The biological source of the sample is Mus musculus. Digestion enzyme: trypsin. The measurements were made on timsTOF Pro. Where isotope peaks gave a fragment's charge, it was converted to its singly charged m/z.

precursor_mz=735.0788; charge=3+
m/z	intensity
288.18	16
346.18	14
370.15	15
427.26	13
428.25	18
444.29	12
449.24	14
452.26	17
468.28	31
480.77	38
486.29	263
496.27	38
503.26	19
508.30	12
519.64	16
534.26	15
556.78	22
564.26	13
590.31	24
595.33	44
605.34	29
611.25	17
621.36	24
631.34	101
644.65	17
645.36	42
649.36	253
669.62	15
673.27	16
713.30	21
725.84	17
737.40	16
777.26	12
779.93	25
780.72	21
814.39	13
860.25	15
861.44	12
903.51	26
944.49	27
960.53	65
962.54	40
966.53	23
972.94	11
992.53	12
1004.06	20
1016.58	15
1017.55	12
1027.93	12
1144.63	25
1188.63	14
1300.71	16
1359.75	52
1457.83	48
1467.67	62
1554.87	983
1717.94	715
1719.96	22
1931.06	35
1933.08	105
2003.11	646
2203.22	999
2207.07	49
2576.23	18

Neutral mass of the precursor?
A neutral mass of 2202.215 Da follows from (m/z − 1.00728) × 3.

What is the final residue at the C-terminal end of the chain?
That is arginine (R).

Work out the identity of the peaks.
444.29 -> y4, 903.51 -> y8, 452.26 -> y8++, 960.53 -> y9, 480.77 -> y9++, 1188.63 -> y11, 1457.83 -> y14, 1554.87 -> y15, 1717.94 -> y16, 966.53 -> y17++, 2003.11 -> y18, 486.29 -> b4, 649.36 -> b5, 508.30 -> b9++, 1144.63 -> b10, 1300.71 -> b12, 468.28 -> b4-H2O, 631.34 -> b5-H2O, 621.36 -> a5, 2203.22 -> p, 449.24 -> internal-AK[hydroxyisobutyryl]Y, 496.27 -> internal-PVGIE

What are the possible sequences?
SIAK[hydroxyisobutyryl]YPVGIEVGPQPHGVLR
Confidence: 90%

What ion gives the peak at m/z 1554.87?
The ion y15 gives the peak at m/z 1554.87; it corresponds to the last 15 residues (PVGIEVGPQPHGVLR), charge 1+.

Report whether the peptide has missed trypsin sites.
The peptide contains none.

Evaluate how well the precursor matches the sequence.
From the calculated m/z, 735.0793, an error of -0.7 ppm follows.

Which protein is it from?
Aspartoacylase (Aspa, Q8R3P0), residues 168 to 187.